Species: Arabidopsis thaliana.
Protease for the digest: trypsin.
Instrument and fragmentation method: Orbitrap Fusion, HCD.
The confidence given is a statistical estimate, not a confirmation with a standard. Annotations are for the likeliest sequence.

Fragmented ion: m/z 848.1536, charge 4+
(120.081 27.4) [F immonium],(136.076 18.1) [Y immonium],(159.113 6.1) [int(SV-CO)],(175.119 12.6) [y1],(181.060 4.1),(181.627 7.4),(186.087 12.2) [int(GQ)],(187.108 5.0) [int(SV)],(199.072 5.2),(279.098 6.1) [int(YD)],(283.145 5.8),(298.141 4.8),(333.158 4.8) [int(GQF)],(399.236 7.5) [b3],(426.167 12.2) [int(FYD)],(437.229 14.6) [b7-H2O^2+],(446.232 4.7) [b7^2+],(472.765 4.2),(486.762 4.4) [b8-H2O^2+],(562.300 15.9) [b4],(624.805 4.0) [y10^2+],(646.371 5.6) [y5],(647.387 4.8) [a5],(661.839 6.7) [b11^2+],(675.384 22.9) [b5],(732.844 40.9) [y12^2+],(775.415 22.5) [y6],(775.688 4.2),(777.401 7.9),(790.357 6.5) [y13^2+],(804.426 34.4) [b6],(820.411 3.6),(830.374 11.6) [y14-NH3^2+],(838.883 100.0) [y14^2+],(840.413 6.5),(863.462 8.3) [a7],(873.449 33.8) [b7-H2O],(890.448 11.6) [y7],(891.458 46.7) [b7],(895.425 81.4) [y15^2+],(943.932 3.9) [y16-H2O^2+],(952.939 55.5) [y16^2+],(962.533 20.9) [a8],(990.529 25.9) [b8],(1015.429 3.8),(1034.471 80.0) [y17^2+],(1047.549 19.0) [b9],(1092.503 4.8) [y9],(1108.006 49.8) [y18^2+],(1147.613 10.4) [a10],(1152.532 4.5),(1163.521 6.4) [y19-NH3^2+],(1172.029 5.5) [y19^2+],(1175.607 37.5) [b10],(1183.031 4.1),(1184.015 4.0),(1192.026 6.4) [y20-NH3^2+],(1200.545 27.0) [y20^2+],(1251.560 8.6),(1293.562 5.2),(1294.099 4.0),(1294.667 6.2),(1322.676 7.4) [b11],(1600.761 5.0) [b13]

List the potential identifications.
RLEYLESVGQFYDLPDSERSDDEINMLR
Estimated probability: 99%